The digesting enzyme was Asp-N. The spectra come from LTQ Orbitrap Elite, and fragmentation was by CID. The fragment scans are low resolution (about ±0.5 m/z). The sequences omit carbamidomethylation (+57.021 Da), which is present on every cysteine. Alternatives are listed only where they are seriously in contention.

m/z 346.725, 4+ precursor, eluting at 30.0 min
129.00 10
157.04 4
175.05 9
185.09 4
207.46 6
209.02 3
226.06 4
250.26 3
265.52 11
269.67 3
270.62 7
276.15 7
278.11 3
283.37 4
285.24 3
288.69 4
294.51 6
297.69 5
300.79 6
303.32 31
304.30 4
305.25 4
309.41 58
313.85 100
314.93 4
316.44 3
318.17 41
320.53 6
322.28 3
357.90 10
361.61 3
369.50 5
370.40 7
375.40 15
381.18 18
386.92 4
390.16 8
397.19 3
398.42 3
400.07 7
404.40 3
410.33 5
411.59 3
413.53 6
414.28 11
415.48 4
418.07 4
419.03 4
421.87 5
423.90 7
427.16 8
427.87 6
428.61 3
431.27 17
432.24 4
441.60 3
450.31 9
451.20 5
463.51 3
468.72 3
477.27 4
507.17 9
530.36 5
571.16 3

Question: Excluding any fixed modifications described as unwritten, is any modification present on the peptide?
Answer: No, none.

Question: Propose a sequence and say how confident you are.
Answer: DKKLGKAIVQKR
Estimated confidence: 99%

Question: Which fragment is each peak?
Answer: 175.05 -> y1, 265.52 -> y4^2, 303.32 -> y2, 357.90 -> y6^2, 381.18 -> y10^3, 414.28 -> y3-17, 415.48 -> y3-17+i, 431.27 -> y3, 432.24 -> y3+i, 450.31 -> y8^2, 507.17 -> y9^2, 530.36 -> y4